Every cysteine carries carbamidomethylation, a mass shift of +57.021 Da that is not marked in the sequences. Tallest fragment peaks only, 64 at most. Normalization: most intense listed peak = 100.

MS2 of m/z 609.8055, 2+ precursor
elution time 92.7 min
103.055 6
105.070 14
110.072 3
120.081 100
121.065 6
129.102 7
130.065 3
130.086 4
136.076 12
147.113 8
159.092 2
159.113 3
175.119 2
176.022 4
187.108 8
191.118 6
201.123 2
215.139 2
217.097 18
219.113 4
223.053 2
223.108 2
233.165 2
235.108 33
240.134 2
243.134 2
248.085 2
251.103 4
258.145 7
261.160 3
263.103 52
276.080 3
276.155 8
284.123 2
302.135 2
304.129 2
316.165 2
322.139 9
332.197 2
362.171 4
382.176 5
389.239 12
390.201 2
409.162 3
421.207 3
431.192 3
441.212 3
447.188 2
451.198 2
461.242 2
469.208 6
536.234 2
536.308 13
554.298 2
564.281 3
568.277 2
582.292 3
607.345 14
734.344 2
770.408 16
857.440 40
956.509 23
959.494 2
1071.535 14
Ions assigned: imm F (120.081), b2 (263.103), y7 (857.440), a2 (235.108), y8 (956.509), y6 (770.408), y5 (607.345), y9 (1071.535), y4 (536.308), y3 (389.239), imm Y (136.076), internal-SYA (322.139), y2 (276.155), y1 (147.113), internal-VS (187.108), y2-H2O (258.145), y1-H2O (129.102), internal-AF-CO (191.118), internal-SYAF (469.208), internal-YAF (382.176), y1-NH3 (130.086), b3 (362.171), internal-AF (219.113), internal-SY (251.103), internal-FL (261.160), internal-VS-CO (159.113), b4-H2O (431.192), internal-VSYA (421.207), internal-AFL (332.197), internal-SY-CO (223.108), internal-LE (243.134), internal-FLE (390.201), internal-FL-CO (233.165), internal-DVS (302.135), internal-LE-CO (215.139), internal-AFLE (461.242), internal-DVS-H2O (284.123), internal-SYA-H2O (304.129)
Top hit: FDVSYAFLEK
ID confidence: 99%
Mods: none | Explained intensity: 82% | Backbone bonds with an ion: 9 of 9 | From protein: Inter-alpha-trypsin inhibitor heavy chain H4 (ITIH4, Q14624) | Protein positions: 419-428 | Organism: Homo sapiens

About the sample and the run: The sample under study is from Homo sapiens. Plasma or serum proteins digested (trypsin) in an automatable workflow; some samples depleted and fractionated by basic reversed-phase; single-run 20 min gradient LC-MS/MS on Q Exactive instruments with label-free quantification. Conditions of this sample: extract: depleted plasma, basic reversed-phase peptide fraction; fraction: 3. The data were collected using HCD fragmentation.